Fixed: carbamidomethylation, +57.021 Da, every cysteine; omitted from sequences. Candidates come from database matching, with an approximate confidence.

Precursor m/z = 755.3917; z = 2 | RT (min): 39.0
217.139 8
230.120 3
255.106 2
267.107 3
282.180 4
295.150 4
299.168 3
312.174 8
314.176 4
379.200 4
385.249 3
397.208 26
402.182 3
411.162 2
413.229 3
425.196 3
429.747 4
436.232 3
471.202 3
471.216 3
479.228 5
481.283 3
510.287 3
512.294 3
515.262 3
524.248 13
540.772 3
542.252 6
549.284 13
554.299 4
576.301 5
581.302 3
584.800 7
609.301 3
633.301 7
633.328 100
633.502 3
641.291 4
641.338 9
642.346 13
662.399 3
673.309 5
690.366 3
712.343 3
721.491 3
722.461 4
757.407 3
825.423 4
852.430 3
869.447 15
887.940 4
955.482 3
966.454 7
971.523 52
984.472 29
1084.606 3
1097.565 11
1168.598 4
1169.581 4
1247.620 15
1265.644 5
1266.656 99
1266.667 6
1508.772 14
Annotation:
* 312.174 = y2+
* 554.299 = y4+
* 984.472 = y8+
* 1097.565 = y9+
* 549.284 = y9++
* 1168.598 = y10+
* 584.800 = y10++
* 1265.644 = y11+
* 633.328 = y11++
* 413.229 = b4+
* 641.338 = b6+
* 869.447 = b8+
* 295.150 = y2-NH3+
* 852.430 = y7-NH3+
* 966.454 = y8-H2O+
* 540.772 = y9-NH3++
* 1247.620 = y11-H2O+
* 217.139 = a2+
* 267.107 = internal EH
* 282.180 = internal IPA
* 397.208 = internal PALD
Match: MIPALDIDSLEHR (0.99)
Modifications: none | Molecular formula: C65H108N18O21S | Protein match: Putative GTPase CC_2483 (CC_2483, P37895) | Location: 1-13 | Species: Caulobacter vibrioides | Observed mass: 1508.769 Da

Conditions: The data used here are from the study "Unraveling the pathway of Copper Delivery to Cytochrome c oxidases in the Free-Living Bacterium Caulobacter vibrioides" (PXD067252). The analysed material came from Caulobacter vibrioides NA1000. Experimental condition: strain: NA1000; material: whole cells. Cleaved with trypsin. The peptides were measured on timsTOF Pro.